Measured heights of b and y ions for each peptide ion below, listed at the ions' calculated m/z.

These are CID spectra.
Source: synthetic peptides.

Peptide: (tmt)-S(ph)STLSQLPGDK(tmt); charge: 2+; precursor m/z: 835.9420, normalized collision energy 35
1295.608  0.250 [b_10], 1274.715  0.110 [y_10], 1187.683  0.050 [y_9], 1180.581  0.020 [b_9], 1123.560  0.010 [b_8]
1086.636  0.070 [y_8], 1026.507  0.480 [b_7], 973.552  0.240 [y_7], 913.423  0.080 [b_6], 886.520  0.070 [y_6]
785.364  0.020 [b_5], 758.461  0.310 [y_5], 698.332  0.040 [b_4], 645.377  1.000 [y_4], 548.324  0.030 [y_3]
491.303  0.020 [y_2], 487.279  0.020 [y_7^2+], 484.201  0.010 [b_2], 397.169  0.060 [b_1], 376.276  0.490 [y_1]

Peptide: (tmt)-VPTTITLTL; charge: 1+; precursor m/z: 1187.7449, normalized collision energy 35
1056.650  1.000 [b_8], 955.603  0.820 [b_7], 859.513  0.300 [y_8], 842.518  0.510 [b_6], 741.471  0.440 [b_5]
628.387  0.210 [b_4], 527.339  0.050 [b_3]

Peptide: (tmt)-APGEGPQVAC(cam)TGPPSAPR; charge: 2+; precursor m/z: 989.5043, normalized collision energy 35
1803.890  0.010 [b_17], 1706.837  0.030 [b_16], 1677.801  0.650 [y_17], 1635.800  0.020 [b_15], 1580.749  0.030 [y_16]
1523.727  0.030 [y_15], 1394.685  0.340 [y_14], 1354.662  0.080 [b_12], 1337.663  0.140 [y_13], 1297.641  0.040 [b_11]
1240.610  0.010 [y_12], 1196.593  0.040 [b_10], 1112.552  0.100 [y_11], 1036.562  0.070 [b_9], 1013.483  0.310 [y_10]
965.525  0.090 [b_8], 942.446  0.160 [y_9], 866.457  0.050 [b_7], 839.404  1.000 [y_17^2+], 790.878  0.010 [y_16^2+]
782.416  0.100 [y_8], 697.846  0.010 [y_14^2+], 681.368  0.130 [y_7], 669.335  0.020 [y_13^2+], 641.346  0.060 [b_5]
624.346  0.150 [y_6], 620.809  0.010 [y_12^2+], 584.324  0.220 [b_4], 556.779  0.050 [y_11^2+], 527.294  0.020 [y_5]
455.282  0.030 [b_3], 343.209  0.020 [y_3], 301.207  0.110 [b_1]

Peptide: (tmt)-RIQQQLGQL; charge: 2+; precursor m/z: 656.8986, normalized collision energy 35
1053.637  0.080 [b_7], 996.615  0.090 [b_6], 883.531  0.070 [b_5], 755.473  0.060 [b_4], 627.414  0.080 [b_3]
591.351  1.000 [b_8^2+], 558.325  0.010 [y_5], 527.322  0.150 [b_7^2+], 499.355  0.120 [b_2], 498.811  0.140 [b_6^2+]
442.269  0.180 [b_5^2+], 430.266  0.010 [y_4], 386.271  0.060 [b_1], 378.240  0.020 [b_4^2+], 317.182  0.010 [y_3]

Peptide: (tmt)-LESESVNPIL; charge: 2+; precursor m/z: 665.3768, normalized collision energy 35
988.515  1.000 [b_7], 987.499  0.056 [y_9], 874.472  0.431 [b_6], 858.457  0.028 [y_8], 775.404  0.028 [b_5]
771.425  0.014 [y_7], 688.371  0.069 [b_4], 642.382  0.153 [y_6], 559.329  0.028 [b_3], 555.350  0.028 [y_5]
472.297  0.042 [b_2], 456.282  0.250 [y_4], 343.254  0.083 [b_1], 342.239  0.375 [y_3], 245.186  0.014 [y_2]

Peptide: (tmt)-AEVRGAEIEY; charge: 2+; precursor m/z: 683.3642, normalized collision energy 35
1184.647  0.030 [b_9], 1065.521  0.050 [y_9], 1055.605  0.050 [b_8], 942.521  0.070 [b_7], 936.479  0.250 [y_8]
837.410  0.020 [y_7], 813.478  0.010 [b_6], 592.827  1.000 [b_9^2+], 529.318  0.050 [b_3], 528.306  0.190 [b_8^2+]
471.764  0.500 [b_7^2+], 430.250  0.190 [b_2], 407.243  0.050 [b_6^2+], 371.724  0.020 [b_5^2+], 301.207  0.040 [b_1]

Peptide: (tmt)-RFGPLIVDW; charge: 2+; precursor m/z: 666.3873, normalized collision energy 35
1127.677  0.020 [b_8], 1012.651  0.040 [b_7], 913.582  0.060 [b_6], 800.498  0.030 [b_5], 564.342  1.000 [b_8^2+]
506.829  0.180 [b_7^2+], 457.295  0.110 [b_6^2+], 400.753  0.040 [b_5^2+], 386.271  0.040 [b_1], 344.211  0.010 [b_4^2+]
320.124  0.020 [y_2]

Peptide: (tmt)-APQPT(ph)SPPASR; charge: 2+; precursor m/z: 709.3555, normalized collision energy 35
1243.592  0.040 [b_10], 1156.560  0.030 [b_9], 1117.504  0.340 [y_10], 1020.451  0.210 [y_9], 988.470  0.030 [b_7]
892.392  0.230 [y_8], 891.417  0.100 [b_6], 804.385  0.080 [b_5], 795.340  0.100 [y_7], 623.371  0.050 [b_4]
614.326  1.000 [y_6], 559.255  0.070 [y_10^2+], 527.294  0.740 [y_5], 526.319  0.540 [b_3], 510.729  0.100 [y_9^2+]
430.241  0.060 [y_4], 398.260  0.030 [b_2], 301.207  0.450 [b_1], 262.151  0.020 [y_2]

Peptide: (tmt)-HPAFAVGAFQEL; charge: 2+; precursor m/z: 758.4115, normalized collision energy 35
1255.678  0.020 [b_10], 1149.594  0.050 [y_11], 1127.620  0.150 [b_9], 981.504  0.160 [y_9], 980.552  0.230 [b_8]
909.514  0.070 [b_7], 852.493  0.360 [b_6], 834.436  0.040 [y_8], 692.864  1.000 [b_11^2+], 682.387  0.130 [b_4]
664.330  0.070 [y_6], 628.343  0.240 [b_10^2+], 607.309  0.020 [y_5], 564.314  0.110 [b_9^2+], 536.271  0.100 [y_4]
535.319  0.060 [b_3], 490.779  0.170 [b_8^2+], 455.261  0.240 [b_7^2+], 426.750  0.050 [b_6^2+], 389.203  0.030 [y_3]
367.229  0.120 [b_1]

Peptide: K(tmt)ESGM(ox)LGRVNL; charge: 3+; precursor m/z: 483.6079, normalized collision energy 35
818.455  0.030 [y_7], 778.397  0.030 [b_5], 671.420  0.250 [y_6], 659.361  0.900 [b_10^2+], 631.361  0.080 [b_4]
602.339  0.450 [b_9^2+], 574.340  0.050 [b_3], 558.336  0.460 [y_5], 552.805  0.210 [b_8^2+], 546.279  0.010 [y_10^2+]
501.314  0.060 [y_4], 487.308  0.090 [b_2], 474.755  0.210 [b_7^2+], 446.244  1.000 [b_6^2+], 438.242  0.280 [y_8^2+]
409.731  0.130 [y_7^2+], 389.702  0.320 [b_5^2+], 345.213  0.060 [y_3], 336.214  0.090 [y_6^2+], 316.184  0.070 [b_4^2+]
287.674  0.010 [b_3^2+], 251.161  0.010 [y_4^2+], 246.145  0.090 [y_2], 244.158  0.010 [b_2^2+]

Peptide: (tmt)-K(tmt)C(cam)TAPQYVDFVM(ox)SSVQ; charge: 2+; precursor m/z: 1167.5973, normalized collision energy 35
1914.986  0.020 [b_12], 1767.950  0.210 [b_11], 1668.882  0.130 [b_10], 1521.814  0.390 [b_9], 1486.688  0.020 [y_13]
1415.651  0.150 [y_12], 1406.787  0.380 [b_8], 1307.718  0.170 [b_7], 1144.655  0.140 [b_6], 1094.563  0.340 [b_15^2+]
1045.029  0.260 [b_14^2+], 1027.476  0.290 [y_9], 1016.596  0.030 [b_5], 1001.513  0.290 [b_13^2+], 957.997  0.460 [b_12^2+]
928.408  0.020 [y_8], 919.544  0.530 [b_4], 884.479  0.590 [b_11^2+], 848.506  0.100 [b_3], 834.945  0.610 [b_10^2+]
813.381  0.040 [y_7], 761.410  1.000 [b_9^2+], 747.459  0.030 [b_2], 703.897  0.180 [b_8^2+], 666.313  0.020 [y_6]
587.428  0.080 [b_1], 567.244  0.030 [y_5]